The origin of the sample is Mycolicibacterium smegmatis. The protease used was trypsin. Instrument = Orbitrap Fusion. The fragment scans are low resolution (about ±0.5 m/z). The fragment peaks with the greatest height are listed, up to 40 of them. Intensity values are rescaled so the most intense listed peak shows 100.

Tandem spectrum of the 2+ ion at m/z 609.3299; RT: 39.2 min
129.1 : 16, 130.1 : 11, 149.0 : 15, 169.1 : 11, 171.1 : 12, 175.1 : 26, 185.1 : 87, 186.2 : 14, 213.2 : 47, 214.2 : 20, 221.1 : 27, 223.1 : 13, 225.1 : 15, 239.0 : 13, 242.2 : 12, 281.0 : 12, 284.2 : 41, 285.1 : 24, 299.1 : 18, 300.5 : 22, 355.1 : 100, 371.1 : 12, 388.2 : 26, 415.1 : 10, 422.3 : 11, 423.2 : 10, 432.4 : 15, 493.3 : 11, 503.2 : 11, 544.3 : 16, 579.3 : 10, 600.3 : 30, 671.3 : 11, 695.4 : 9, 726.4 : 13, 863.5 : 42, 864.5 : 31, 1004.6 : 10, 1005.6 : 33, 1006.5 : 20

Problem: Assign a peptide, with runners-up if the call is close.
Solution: IVAAPASDAAGFK
Chance of being right: 99%
Also possible: -

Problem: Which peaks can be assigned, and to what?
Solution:
- b4, 355.1
- a2, 185.1
- b2, 213.2
- y9, 863.5
- b3, 284.2
- y11, 1005.6
- p-H2O(2+), 600.3
- y11 isotope, 1006.5
- y1-H2O, 129.1
- y9(2+), 432.4
- y11(2+), 503.2
- y5, 493.3
- y4, 422.3
- y7, 695.4